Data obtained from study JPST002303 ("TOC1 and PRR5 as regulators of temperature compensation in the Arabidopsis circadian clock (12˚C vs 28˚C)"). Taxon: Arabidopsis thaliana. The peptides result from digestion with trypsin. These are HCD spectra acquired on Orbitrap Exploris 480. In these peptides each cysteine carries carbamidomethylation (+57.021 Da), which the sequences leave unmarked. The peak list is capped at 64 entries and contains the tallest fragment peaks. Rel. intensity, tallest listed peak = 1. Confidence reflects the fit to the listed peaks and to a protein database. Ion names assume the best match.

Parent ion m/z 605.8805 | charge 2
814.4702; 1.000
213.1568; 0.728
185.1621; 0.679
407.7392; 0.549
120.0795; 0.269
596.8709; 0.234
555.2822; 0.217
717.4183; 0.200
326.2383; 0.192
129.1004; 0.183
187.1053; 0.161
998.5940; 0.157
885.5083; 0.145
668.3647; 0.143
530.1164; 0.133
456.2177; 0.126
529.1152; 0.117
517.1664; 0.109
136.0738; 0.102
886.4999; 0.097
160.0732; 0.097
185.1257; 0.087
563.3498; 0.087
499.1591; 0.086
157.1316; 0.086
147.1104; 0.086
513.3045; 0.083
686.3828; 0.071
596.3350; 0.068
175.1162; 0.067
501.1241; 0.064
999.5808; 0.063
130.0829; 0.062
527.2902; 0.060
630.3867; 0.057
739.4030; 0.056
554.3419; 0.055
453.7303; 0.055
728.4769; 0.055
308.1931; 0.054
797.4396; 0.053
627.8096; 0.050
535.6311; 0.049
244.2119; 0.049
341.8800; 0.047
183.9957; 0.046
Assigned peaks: {"imm. F": 120.0795, "y1-18": 129.1004, "y1-17": 130.0829, "y1": 147.1104, "int IA-28": 157.1316, "int IA": 185.1257, "a2": 185.1621, "b2": 213.1568, "b3": 326.2383, "y7(2+)": 407.7392, "int PPNF": 456.2177, "int PPNFV": 555.2822, "precursor-18(2+)": 596.8709, "int PPNFVI": 668.3647, "y6": 717.4183, "y7-17": 797.4396, "y7": 814.4702, "y8": 885.5083, "y9": 998.5940}
Proposed peptide: LVIAPPNFVIK
Confidence in the match: firm, 99%
Other contenders: none close
Mods: none; Monoisotopic mass: 1209.7485 Da; Bond coverage: 5 of 10; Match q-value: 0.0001; Measured neutral mass: 1209.746 Da; Order not fixed by the main ion series: L1-V2, P6-I10